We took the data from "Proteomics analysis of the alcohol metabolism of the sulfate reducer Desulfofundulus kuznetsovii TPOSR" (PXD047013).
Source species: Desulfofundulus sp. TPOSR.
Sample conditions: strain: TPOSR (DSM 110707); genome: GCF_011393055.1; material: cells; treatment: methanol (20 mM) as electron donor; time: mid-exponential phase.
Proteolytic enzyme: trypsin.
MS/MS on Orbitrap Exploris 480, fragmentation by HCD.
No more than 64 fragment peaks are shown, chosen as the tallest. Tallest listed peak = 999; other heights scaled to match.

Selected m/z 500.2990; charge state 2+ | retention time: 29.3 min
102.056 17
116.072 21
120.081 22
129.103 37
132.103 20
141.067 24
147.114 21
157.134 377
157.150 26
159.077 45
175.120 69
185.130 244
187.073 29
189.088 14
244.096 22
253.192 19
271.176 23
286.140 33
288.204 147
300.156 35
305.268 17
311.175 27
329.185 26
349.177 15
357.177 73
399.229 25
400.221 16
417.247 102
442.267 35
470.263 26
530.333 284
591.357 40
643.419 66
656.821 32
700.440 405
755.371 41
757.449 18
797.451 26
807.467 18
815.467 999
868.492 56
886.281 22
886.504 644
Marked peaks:
| m/z | ion |
|---|---|
| 175.120 | y1+ +R |
| 288.204 | y2+ +L |
| 417.247 | y3+ +E |
| 530.333 | y4+ +I |
| 643.419 | y5+ +L |
| 700.440 | y6+ +G |
| 815.467 | y7+ +D |
| 886.504 | y8+ +A |
| 185.130 | b2+ +IA |
| 300.156 | b3+ +D |
| 357.177 | b4+ +G |
| 470.263 | b5+ +L |
| 271.176 | y2-NH3+ |
| 400.221 | y3-NH3+ |
| 797.451 | y7-H2O+ |
| 399.229 | y7-H2O++ |
| 868.492 | y8-H2O+ |
| 807.467 | b8-H2O+ |
| 157.134 | a2+ |
| 329.185 | a4+ |
| 442.267 | a5+ |
| 159.077 | int AD-CO |
| 187.073 | int AD |
| 244.096 | int ADG |
| 286.140 | int DGL |
| 102.056 | E immonium |
Proposed peptides: {"IADGLIELR": "99%"}
Precursor error: +7.4 ppm
Bond coverage: 8 of 8
Measured neutral mass: 998.583 Da
Specificity: one end was not made by the enzyme
Stretches of unproven order: none